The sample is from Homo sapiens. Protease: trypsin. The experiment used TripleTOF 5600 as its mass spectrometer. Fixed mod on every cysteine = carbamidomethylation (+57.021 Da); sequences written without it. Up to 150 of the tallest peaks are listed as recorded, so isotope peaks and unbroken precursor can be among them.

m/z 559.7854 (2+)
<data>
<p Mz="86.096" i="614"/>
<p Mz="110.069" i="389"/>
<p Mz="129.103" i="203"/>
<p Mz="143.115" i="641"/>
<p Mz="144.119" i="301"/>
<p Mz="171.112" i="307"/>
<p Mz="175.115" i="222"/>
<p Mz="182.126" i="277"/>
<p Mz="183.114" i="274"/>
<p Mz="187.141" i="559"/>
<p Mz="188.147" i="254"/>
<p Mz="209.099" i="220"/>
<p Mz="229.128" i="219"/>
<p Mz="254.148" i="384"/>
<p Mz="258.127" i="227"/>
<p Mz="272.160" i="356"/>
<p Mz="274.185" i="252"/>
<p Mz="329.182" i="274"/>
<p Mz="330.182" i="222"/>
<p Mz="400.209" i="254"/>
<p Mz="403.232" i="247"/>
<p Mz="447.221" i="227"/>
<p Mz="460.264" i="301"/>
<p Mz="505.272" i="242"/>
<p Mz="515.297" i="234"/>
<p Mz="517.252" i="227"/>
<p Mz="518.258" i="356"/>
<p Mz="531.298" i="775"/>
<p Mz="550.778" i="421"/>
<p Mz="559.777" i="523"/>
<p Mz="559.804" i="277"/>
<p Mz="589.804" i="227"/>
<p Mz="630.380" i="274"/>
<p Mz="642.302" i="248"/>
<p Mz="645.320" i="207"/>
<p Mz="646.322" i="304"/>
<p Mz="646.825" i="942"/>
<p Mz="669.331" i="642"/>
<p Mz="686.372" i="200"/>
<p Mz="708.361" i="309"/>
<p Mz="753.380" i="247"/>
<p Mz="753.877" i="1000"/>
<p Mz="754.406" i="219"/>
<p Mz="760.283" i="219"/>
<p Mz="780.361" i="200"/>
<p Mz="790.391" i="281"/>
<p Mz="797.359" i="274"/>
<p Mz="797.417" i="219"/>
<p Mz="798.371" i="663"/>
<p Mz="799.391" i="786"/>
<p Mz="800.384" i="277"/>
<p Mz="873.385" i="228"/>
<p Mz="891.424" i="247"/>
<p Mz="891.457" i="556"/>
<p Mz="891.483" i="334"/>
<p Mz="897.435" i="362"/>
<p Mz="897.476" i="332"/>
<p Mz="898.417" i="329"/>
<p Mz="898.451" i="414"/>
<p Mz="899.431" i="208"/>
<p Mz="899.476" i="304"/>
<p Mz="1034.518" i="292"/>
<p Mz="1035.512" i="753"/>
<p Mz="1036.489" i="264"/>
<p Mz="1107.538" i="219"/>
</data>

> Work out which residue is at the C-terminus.
R, arginine.

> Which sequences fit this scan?
QVTCVAWVR
Confidence: probable

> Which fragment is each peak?
175.115 y1, 274.185 y2, 329.182 b3, 460.264 y3, 531.298 y4, 550.778 p-H2O++, 630.380 y5, 642.302 b6-NH3, 790.391 y6, 891.457 y7